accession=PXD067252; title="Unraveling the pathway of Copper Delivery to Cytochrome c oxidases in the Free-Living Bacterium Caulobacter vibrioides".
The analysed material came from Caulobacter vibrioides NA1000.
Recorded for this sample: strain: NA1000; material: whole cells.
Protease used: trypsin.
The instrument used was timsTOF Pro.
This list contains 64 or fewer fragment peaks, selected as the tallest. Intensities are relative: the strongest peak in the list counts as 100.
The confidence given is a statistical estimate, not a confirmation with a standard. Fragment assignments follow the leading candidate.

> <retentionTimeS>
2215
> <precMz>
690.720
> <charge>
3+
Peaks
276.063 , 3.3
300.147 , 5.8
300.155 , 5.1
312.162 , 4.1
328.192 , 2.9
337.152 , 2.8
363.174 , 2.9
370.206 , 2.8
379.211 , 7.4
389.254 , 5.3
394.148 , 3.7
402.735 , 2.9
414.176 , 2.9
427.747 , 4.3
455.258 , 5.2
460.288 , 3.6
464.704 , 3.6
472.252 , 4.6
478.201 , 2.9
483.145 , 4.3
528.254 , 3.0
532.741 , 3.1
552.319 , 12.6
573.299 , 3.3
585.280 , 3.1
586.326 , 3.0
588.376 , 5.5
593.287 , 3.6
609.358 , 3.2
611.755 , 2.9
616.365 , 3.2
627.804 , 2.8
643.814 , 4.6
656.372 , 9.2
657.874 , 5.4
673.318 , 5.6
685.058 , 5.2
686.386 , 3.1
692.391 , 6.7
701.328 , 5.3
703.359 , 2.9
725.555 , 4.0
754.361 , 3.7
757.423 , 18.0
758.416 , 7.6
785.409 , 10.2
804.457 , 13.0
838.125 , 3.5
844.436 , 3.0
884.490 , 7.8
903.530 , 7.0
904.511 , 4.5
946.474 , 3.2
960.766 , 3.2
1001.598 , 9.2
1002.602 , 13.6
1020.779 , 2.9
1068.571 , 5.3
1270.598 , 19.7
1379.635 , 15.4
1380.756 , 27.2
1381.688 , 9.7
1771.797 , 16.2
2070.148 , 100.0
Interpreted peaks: y3 +LTR at 389.254 | y4 +A at 460.288 | y5 +K at 588.376 | y7 +SE at 804.457 | y7²⁺ at 402.735 | y8 +V at 903.530 | y9 +V at 1002.602 | b4 at 472.252 | b5 +T at 573.299 | b6 +L at 686.386 | b7 +A at 757.423 | b7²⁺ at 379.211 | b8²⁺ +P at 427.747 | b10 +VD at 1068.571 | b7-H2O²⁺ at 370.206 | precursor-NH3³⁺ at 685.058
Peptide call: SRLDTLAPVDVVSEKALTR
Match confidence: almost certain
Monoisotopic mass: 2069.1481 Da
Explained intensity: 22%
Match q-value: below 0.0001
Protein's organism: Caulobacter vibrioides
Neutral mass: 2069.138 Da